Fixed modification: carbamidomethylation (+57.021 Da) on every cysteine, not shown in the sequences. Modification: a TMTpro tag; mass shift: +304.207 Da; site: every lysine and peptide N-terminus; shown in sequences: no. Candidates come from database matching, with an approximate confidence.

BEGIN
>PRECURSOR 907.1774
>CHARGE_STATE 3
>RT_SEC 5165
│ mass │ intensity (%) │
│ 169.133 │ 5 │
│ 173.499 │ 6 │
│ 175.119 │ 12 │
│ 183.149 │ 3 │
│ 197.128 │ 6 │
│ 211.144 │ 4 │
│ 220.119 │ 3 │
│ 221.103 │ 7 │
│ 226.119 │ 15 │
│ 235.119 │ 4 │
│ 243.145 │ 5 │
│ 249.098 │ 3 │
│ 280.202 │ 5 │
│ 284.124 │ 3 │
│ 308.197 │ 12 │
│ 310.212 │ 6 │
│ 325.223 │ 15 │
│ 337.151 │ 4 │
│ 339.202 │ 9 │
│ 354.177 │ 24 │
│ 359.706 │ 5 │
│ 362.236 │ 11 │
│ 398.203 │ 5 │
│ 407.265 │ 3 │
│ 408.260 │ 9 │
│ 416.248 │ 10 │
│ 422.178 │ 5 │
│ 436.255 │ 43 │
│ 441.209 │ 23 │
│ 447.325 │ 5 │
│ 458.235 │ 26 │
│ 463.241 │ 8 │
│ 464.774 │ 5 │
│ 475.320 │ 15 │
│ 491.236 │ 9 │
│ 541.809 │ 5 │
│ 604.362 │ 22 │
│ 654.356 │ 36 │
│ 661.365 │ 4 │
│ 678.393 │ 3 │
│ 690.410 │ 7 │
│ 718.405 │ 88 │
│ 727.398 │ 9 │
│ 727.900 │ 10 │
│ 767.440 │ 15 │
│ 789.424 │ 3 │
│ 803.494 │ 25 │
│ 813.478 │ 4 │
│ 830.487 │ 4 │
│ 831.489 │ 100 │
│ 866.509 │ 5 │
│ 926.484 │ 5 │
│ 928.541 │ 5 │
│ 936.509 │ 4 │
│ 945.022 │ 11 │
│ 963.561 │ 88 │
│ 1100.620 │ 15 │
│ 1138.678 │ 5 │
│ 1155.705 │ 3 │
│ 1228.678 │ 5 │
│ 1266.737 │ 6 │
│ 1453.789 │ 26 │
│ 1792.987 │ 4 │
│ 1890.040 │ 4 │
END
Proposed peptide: GLENLPPLQPQQHPVLPVPGER (prob. 0.99)
Modified residues: only the fixed ones
Molecular formula: C117[13C]7H200N32[15N]2O34
Error: -1.4 ppm
Matched intensity: 86%
Bonds covered: 16 of 21
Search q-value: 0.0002
Protein's organism: Rattus norvegicus
Annotation: 169.133 = int. PV-CO | 175.119 = y(1) | 183.149 = int. LP-CO | 197.128 = int. PV | 211.144 = int. LP | 226.119 = int. QP | 235.119 = int. HP | 284.124 = int. PGE | 308.197 = int. LPP | 310.212 = int. PVL | 339.202 = int. PLQ | 354.177 = int. QPQ | 362.236 = b(1) | 407.265 = int. PVLP | 436.255 = int. PPLQ | 441.209 = y(4)-NH3 | 447.325 = a(2) | 458.235 = y(4) | 475.320 = b(2) | 491.236 = int. PQQH | 541.809 = y(10)-H2O 2+ | 604.362 = b(3) | 654.356 = y(6) | 661.365 = int. PPLQPQ | 690.410 = a(4) | 718.405 = b(4) | 727.398 = y(13) 2+ | 727.900 = y(13) 2+ isotope | 767.440 = y(7) | 803.494 = a(5) | 813.478 = b(5)-H2O | 831.489 = b(5) | 866.509 = y(8) | 928.541 = b(6) | 936.509 = y(17)-NH3 2+ | 945.022 = y(17) 2+ | 963.561 = y(9) | 1100.620 = y(10) | 1138.678 = b(8) | 1228.678 = y(11) | 1266.737 = b(9) | 1453.789 = y(13)

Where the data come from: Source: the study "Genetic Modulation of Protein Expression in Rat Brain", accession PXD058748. Sample species: Rattus norvegicus. Sample details: material: whole brain. Protease used: trypsin. Instrument and fragmentation method: Orbitrap Fusion, HCD.